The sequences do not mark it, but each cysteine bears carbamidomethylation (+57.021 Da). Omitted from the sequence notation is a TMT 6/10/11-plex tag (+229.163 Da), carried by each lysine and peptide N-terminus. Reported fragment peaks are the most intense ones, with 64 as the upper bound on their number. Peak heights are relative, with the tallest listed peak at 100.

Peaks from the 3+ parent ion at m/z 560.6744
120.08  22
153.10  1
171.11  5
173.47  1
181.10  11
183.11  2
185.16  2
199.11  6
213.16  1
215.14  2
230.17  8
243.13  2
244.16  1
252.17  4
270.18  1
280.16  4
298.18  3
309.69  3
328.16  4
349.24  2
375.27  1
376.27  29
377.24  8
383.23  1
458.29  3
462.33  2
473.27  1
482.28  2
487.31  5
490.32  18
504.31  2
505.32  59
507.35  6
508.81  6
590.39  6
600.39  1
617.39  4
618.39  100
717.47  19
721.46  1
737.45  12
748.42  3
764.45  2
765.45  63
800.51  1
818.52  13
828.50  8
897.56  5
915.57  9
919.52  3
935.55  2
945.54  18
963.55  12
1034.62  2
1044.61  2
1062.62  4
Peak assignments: y(1)+ +K at 376.27; y(2)+ +E at 505.32; y(4)+ +VL at 717.47; y(5)+ +T at 818.52; y(6)+ +P at 915.57; y(6)++ at 458.29; b(1)+ +F at 377.24; b(2)+ +L at 490.32; b(4)+ +QF at 765.45; b(6)+ +PT at 963.55; b(7)+ +V at 1062.62; y(2)-H2O+ at 487.31; y(2)-H2O++ at 244.16; y(3)-H2O+ at 600.39; y(5)-H2O+ at 800.51; y(6)-H2O+ at 897.56; b(4)-NH3+ at 748.42; b(6)-H2O+ at 945.54; b(7)-H2O+ at 1044.61; a(1)+ at 349.24; a(2)+ at 462.33; a(3)+ at 590.39; a(4)+ at 737.45; a(6)+ at 935.55; a(7)+ at 1034.62; internal PT-CO at 171.11; internal PT-H2O at 181.10; internal VL-CO at 185.16; internal PT at 199.11; internal VL at 213.16; internal LE-CO at 215.14; internal LE at 243.13; internal PTV-H2O at 280.16; internal PTV at 298.18; Imm-F at 120.08; tag ion at 230.17
ID: FLQFPTVLEK, firm
PTMs: only the fixed ones
Calculated mass: 1679.0064 Da
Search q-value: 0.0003
Organism: Chaetomium thermophilum
Neutral mass: 1679.001 Da
Order taken from the database: Q3-F4

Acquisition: The sample derives from Thermochaetoides thermophila. Sample conditions: strain: CGMCC 3.17990; material: mycelium; medium: CCM medium; time: 3 days growth; temperature: 30, 50 and 55 °C mixed in one TMT set; fraction: 6. Proteins were cut into peptides with trypsin. For these measurements the instrument was Q Exactive Plus and fragmentation was done by HCD.